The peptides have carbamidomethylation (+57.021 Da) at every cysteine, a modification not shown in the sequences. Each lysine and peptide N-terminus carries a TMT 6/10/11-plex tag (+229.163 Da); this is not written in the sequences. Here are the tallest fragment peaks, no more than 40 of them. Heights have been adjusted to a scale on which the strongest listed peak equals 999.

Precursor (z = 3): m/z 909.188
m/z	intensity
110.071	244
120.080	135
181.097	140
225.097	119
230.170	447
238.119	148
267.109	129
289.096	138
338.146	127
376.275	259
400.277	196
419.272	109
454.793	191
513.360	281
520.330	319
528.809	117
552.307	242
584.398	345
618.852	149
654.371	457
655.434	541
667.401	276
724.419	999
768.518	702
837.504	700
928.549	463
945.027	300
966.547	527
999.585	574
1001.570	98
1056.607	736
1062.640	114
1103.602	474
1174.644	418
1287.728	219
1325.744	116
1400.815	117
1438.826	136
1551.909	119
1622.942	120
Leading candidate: GLIAAICAGPTALLAHEIGFGSK - 0.99
PTMs: only the fixed ones
Calculated monoisotopic mass: 2724.5402 Da
Intensity explained: 87%
Protein match: DJ-1/PfpI domain-containing protein (PARK7, A0ABI7ZWL6)
Neutral mass: 2724.542 Da
Residues the ladder does not order: G1-L2, P10-A12, G21-S22
Annotation:
110.071	244	imm H
120.080	135	imm F
181.097	140	?
225.097	119	?
230.170	447	intact tag
238.119	148	?
267.109	129	int. HE
289.096	138	int. CAG
338.146	127	int. AHE
376.275	259	y1
400.277	196	b2
419.272	109	?
454.793	191	?
513.360	281	b3
520.330	319	y3
528.809	117	?
552.307	242	y8^2
584.398	345	b4
618.852	149	?
654.371	457	?
655.434	541	b5
667.401	276	y4
724.419	999	y5
768.518	702	b6
837.504	700	y6
928.549	463	b7
945.027	300	b17^2
966.547	527	y7
999.585	574	b8
1001.570	98	b18^2
1056.607	736	b9
1062.640	114	?
1103.602	474	y8
1174.644	418	y9
1287.728	219	y10
1325.744	116	b12
1400.815	117	y11
1438.826	136	b13
1551.909	119	b14
1622.942	120	b15

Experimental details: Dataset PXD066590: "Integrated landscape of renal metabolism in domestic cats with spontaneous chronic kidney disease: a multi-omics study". Sample organism: Felis catus. Recorded for this sample: material: kidney medulla. Peptides were generated by digestion with trypsin. Instrument for these spectra: Orbitrap Fusion Lumos.